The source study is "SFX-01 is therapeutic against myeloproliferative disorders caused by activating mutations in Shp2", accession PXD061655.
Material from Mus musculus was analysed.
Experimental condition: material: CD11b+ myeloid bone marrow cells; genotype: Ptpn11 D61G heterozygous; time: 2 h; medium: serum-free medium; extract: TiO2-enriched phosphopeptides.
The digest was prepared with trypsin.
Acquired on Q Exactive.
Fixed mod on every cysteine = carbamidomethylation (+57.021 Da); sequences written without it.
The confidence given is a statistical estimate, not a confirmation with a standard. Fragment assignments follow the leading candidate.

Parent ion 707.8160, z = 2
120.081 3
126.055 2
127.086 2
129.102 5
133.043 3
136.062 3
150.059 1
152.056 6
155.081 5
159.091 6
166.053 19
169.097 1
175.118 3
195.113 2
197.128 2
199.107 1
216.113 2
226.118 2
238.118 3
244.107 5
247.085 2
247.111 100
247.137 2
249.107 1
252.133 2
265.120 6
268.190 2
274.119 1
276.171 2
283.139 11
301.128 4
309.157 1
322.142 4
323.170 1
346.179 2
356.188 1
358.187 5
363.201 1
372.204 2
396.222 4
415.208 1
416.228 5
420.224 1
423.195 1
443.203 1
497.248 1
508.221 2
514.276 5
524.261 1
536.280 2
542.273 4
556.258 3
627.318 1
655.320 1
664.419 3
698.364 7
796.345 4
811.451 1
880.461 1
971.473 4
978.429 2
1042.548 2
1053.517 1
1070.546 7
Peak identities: 120.081 [imm. F], 127.086 [int. PG-28], 133.043 [imm. C(cam)], 150.059 [y1], 155.081 [int. PG], 169.097 [int. AP], 197.128 [int. VP], 226.118 [int. APG], 247.111 [y2], 274.119 [int. LC], 276.171 [b2], 283.139 [int. PGQ], 346.179 [y3], 396.222 [int. PGQL], 416.228 [b4-98], 556.258 [int. PGQLC], 655.320 [int. PGQLCV], 698.364 [b7-98], 796.345 [b7], 811.451 [b8-98], 971.473 [b9-98], 1070.546 [b10-98]
Assignment: KFS[+79.9663]APGQLCVPM
Certainty: 0.99
Molecular formula: C59H96N15O19PS2
Calculated monoisotopic mass: 1413.6186 Da
Mass error: -0.8 ppm
Bond coverage: 5 of 11
Taxon: Mus musculus